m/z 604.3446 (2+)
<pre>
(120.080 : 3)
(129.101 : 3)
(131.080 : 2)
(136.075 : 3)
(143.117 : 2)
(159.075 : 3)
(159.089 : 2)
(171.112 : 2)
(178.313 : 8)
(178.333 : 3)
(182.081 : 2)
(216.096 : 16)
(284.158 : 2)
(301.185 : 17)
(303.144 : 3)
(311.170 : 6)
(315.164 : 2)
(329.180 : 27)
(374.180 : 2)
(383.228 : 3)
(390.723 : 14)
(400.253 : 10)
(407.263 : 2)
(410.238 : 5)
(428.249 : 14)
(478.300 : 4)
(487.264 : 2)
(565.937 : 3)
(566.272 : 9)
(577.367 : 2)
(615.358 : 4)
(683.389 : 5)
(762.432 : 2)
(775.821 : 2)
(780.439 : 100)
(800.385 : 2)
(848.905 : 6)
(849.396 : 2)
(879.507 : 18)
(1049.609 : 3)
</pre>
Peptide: SAGLVPPVIAHF
Chance of being right: 0.99
PTMs: none; Monoisotopic mass: 1206.6761 Da; Precursor mass error: -1.2 ppm; Bonds covered: 8 of 11; Neutral mass: 1206.675 Da; Specificity: one end was not made by the enzyme
Peak assignments:
303.14,y2
374.18,y3
487.26,y4
683.39,y6
780.44,y7
390.72,y7++
879.51,y8
1049.61,y10
159.08,b2
216.10,b3
329.18,b4
428.25,b5
311.17,b4-H2O
410.24,b5-H2O
131.08,a2
301.19,a4
400.25,a5
143.12,internal GL-CO
171.11,internal GL
407.26,internal LVPP
478.30,internal PPVIA
615.36,internal PPVIAH
120.08,imm F

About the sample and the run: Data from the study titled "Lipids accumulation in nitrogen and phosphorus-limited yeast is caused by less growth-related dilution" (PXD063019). The study covers Yarrowia lipolytica and Rhodotorula toruloides. Experimental condition: strain: IFO0880; material: cells; method: label-free data-dependent acquisition, Orbitrap Fusion Lumos. Digestion of the proteins employed trypsin. Note that fragmentation was by HCD.